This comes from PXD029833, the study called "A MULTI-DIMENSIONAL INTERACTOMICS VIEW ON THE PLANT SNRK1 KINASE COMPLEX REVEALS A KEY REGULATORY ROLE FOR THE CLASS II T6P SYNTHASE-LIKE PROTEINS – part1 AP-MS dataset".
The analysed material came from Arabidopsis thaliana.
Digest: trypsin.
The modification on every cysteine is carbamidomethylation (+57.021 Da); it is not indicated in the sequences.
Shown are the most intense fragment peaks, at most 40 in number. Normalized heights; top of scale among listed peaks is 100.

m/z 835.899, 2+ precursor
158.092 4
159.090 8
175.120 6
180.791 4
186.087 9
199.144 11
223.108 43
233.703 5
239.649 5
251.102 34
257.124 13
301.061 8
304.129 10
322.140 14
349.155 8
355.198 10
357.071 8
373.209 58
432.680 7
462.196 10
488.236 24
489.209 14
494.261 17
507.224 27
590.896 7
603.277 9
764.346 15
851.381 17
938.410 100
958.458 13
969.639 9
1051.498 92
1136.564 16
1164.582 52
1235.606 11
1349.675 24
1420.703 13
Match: SYANALISSFEDPEK
How sure: very strong
Formula: C74H111N17O27
Explained intensity: 81%
Bond coverage: 10 of 14
Residues the ladder does not order: S1-Y2, F10-E11, P13-K15
Labelled peaks: {"938.410": "y8", "1051.498": "y9", "373.209": "y3", "1164.582": "y10", "223.108": "a2", "251.102": "b2", "507.224": "b5", "1349.675": "y12", "488.236": "y4", "851.381": "y7", "764.346": "y6", "322.140": "b3", "489.209": "b5-H2O", "257.124": "int. ANA", "1420.703": "y13", "1235.606": "y11", "304.129": "b3-H2O", "355.198": "y3-H2O", "603.277": "b6-NH3", "186.087": "int. AN", "158.092": "int. AN-CO"}